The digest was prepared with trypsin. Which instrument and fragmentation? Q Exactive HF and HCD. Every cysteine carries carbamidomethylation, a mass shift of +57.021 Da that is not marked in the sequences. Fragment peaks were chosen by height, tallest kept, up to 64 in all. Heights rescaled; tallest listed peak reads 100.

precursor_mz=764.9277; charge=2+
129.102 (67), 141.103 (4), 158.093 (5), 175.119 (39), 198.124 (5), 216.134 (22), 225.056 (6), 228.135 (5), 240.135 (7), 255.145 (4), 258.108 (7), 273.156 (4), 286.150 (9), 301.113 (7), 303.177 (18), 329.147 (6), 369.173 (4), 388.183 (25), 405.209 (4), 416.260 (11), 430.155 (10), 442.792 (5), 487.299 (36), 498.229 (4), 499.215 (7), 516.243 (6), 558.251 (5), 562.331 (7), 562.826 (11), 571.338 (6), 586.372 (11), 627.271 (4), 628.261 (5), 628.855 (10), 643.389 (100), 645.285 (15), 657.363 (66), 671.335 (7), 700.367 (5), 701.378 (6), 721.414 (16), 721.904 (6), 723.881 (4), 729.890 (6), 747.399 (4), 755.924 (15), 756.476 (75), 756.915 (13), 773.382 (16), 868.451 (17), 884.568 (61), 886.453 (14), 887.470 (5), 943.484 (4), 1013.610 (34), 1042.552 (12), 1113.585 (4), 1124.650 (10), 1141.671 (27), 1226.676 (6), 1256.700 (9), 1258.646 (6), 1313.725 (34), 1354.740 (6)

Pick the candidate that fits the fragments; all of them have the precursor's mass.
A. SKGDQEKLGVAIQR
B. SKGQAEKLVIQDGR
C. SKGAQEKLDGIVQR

Candidate A.

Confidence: 99%
Labelled peaks: 643.389 is y6; 756.476 is y7; 657.363 is y12++; 884.568 is y8; 175.119 is y1; 487.299 is y4; 1313.725 is y12; 1013.610 is y9; 1141.671 is y10; 388.183 is b4; 216.134 is b2; 303.177 is y2; 868.451 is b8-H2O; 773.382 is b7; 721.414 is y13++; 755.924 is precursor-H2O++; 645.285 is b6; 886.453 is b8; 1042.552 is b10; 416.260 is y3; 586.372 is y5; 562.826 is y10-NH3++; 628.855 is y11++; 1124.650 is y10-NH3; 430.155 is internal GDQE; 1256.700 is y11; 286.150 is y2-NH3; 301.113 is internal GDQ; 562.331 is y10-H2O++; 499.215 is b5-NH3; 258.108 is internal QE; 1226.676 is b12; 1354.740 is b13; 516.243 is b5; 571.338 is y10++; 628.261 is b6-NH3; 198.124 is b2-H2O; 228.135 is internal GVA; 158.093 is y1-NH3; 442.792 is y8++; 1113.585 is b11; 255.145 is b3-H2O; 627.271 is b6-H2O; 943.484 is b9; 498.229 is b5-H2O; 273.156 is b3